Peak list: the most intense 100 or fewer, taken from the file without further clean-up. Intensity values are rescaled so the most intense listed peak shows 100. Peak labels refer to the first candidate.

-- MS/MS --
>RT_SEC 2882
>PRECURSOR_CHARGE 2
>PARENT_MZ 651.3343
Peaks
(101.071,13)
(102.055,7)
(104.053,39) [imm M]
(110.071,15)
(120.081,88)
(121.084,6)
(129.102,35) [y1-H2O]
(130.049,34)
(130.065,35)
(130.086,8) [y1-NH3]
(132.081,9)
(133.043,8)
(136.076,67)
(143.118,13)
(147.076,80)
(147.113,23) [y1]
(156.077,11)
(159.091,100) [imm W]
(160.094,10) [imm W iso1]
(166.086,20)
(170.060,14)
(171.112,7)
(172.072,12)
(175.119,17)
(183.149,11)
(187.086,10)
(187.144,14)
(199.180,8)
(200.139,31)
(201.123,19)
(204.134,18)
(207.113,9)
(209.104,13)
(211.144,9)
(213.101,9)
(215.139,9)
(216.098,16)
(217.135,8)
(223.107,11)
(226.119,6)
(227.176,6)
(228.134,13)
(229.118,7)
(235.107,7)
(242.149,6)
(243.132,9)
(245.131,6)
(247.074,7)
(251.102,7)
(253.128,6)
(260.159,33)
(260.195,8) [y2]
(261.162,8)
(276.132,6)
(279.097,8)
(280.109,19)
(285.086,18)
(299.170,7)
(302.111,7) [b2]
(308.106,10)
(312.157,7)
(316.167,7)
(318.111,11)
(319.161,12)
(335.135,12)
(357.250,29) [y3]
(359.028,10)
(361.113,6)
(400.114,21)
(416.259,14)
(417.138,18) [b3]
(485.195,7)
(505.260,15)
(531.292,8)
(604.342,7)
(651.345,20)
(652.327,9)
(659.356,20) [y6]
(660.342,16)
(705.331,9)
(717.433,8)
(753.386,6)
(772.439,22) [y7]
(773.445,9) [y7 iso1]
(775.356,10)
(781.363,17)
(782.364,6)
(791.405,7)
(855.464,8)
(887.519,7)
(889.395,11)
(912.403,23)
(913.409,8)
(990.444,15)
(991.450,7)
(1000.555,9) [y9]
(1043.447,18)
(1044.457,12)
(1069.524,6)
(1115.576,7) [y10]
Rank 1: WDDIIGNMPLK, 75%; alternatively WDDLVANMPLK, 25%
The fragments do not clearly separate these candidates.

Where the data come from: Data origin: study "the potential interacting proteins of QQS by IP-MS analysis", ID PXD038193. Species sampled: Arabidopsis thaliana. The sample: material: anthers; time: flower stage 12-15; genotype: QQS overexpression (35S:QQS-Flag); extract: anti-FLAG immunoprecipitation. The digest was prepared with trypsin. The measurements used LTQ as the mass spectrometer and HCD for fragmentation.